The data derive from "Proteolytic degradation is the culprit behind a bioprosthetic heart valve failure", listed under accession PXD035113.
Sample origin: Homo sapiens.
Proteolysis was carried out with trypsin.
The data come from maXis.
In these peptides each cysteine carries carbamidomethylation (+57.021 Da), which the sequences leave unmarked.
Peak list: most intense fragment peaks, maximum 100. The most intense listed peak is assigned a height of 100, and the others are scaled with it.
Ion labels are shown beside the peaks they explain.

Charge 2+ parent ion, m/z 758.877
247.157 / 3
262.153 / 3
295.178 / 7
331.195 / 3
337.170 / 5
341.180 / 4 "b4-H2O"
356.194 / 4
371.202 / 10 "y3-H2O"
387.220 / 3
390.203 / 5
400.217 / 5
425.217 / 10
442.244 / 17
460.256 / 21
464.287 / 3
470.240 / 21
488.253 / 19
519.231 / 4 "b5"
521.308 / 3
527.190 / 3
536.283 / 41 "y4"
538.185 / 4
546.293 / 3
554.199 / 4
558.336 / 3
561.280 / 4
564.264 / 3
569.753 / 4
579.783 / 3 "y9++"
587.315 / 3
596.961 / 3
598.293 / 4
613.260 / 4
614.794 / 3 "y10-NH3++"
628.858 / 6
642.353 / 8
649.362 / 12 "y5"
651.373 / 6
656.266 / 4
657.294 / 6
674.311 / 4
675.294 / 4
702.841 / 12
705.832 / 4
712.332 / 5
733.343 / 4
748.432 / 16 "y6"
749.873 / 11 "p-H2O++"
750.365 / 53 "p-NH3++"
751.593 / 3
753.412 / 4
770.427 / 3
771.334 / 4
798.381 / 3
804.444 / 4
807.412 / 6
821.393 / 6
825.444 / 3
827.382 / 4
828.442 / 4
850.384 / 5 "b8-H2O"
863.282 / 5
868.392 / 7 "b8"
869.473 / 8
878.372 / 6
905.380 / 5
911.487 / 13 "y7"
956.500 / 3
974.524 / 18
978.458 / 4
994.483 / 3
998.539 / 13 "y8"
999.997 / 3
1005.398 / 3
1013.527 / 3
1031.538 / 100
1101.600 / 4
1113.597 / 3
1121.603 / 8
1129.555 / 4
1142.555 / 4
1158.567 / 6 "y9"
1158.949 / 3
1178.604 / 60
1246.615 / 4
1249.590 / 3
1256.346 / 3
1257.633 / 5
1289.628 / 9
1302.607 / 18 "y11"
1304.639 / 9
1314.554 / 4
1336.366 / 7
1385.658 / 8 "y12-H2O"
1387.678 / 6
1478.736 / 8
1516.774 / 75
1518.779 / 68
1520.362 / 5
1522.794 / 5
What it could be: {"LTGSCSYVLFQNK": "near certain, 99%"}
Modifications: only the fixed ones; Molecular formula: C67H105N17O21S; Residues the ladder does not order: L1-T2, G3-S4, F10-K13